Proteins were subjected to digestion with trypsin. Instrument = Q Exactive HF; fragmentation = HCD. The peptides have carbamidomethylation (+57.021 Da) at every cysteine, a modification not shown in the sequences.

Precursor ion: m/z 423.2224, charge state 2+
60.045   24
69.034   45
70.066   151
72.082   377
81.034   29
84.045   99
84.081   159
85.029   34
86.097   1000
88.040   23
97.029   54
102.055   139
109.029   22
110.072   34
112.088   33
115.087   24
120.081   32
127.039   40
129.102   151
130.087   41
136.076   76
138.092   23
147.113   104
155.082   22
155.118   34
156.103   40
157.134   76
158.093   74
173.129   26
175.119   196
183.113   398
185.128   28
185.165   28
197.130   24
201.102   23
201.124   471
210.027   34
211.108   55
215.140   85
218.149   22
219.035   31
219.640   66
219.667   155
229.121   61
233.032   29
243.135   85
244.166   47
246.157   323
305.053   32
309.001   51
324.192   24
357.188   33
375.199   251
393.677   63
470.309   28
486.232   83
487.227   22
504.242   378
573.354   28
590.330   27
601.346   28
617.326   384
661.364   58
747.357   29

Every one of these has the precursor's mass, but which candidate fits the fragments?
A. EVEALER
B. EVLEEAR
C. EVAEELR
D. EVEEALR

B

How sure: almost certain, 99%
Matched peaks: 175.119 = y1; 246.157 = y2; 375.199 = y3; 504.242 = y4; 617.326 = y5; 229.121 = b2; 158.093 = y1-NH3; 357.188 = y3-H2O; 486.232 = y4-H2O; 211.108 = b2-H2O; 324.192 = b3-H2O; 102.055 = a1; 201.124 = a2; 215.140 = int(LE-CO); 243.135 = int(LE); 72.082 = Imm-V; 84.045 = Imm-E-H2O; 86.097 = Imm-L/I; 112.088 = Imm-R-NH3